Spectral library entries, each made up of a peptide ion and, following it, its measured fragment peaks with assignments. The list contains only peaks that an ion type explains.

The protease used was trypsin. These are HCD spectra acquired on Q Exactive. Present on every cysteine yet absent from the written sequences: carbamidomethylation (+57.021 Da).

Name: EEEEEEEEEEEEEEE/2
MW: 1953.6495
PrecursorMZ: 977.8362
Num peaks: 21
148.06 48 y1
231.10 6 a2
241.08 70 b2-H2O
259.09 100 b2
277.10 46 y2
370.13 18 b3-H2O
388.14 56 b3
406.15 20 y3
499.17 17 b4-H2O
517.18 31 b4
535.19 16 y4
628.21 12 b5-H2O
646.22 25 b5
664.23 13 y5
757.25 10 b6-H2O
775.26 18 b6
793.28 10 y6
886.29 10 b7-H2O
904.31 14 b7
1033.35 13 b8
1162.40 8 b9
Estimated probability: 0.99